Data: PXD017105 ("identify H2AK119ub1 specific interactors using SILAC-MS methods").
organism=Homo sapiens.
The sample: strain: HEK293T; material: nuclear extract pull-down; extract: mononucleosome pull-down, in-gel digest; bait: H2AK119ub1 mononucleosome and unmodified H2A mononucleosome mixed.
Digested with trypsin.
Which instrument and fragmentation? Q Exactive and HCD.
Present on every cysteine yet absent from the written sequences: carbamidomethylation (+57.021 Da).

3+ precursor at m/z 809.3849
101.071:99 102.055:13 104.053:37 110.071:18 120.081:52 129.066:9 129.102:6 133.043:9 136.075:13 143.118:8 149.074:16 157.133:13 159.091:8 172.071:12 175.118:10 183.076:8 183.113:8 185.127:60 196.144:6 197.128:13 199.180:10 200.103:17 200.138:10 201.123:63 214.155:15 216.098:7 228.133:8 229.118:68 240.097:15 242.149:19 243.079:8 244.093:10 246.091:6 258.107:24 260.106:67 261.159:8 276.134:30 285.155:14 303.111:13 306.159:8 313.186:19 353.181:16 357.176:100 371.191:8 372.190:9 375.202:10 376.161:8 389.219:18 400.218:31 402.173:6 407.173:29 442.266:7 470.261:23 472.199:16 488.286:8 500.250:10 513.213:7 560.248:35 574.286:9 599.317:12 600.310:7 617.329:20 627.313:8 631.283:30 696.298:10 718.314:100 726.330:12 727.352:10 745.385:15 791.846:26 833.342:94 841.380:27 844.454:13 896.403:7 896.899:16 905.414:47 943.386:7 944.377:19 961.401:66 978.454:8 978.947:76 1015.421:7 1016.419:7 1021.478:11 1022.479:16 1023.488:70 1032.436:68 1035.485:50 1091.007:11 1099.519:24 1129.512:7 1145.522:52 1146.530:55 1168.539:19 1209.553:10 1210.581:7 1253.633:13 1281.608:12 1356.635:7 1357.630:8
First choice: VEQLFQVM(diox)NGILAQDSACSQR [35%] / anything else [65%]
Neutral mass: 2425.133 Da
Identified fragments: 175.118 y1 | 791.846 y14²⁺ | 841.380 y15²⁺ | 905.414 y16²⁺ | 978.947 y17²⁺ | 1035.485 y18²⁺ | 1099.519 y19²⁺ | 229.118 b2 | 357.176 b3 | 470.261 b4 | 617.329 b5 | 745.385 b6 | 844.454 b7 | 896.403 y16-H2O²⁺ | 896.899 y16-NH3²⁺ | 1091.007 y19-NH3²⁺ | 599.317 b5-H2O | 201.123 a2 | 442.266 a4 | 285.155 int NGI | 313.186 int LAQ | 353.181 int EQL-H2O | 371.191 int EQL | 375.202 int FQV | 389.219 int QLF | 488.286 int LFQV | 101.071 Imm-Q | 102.055 Imm-E | 104.053 Imm-M | 120.081 Imm-F | 133.043 Imm-C(cam)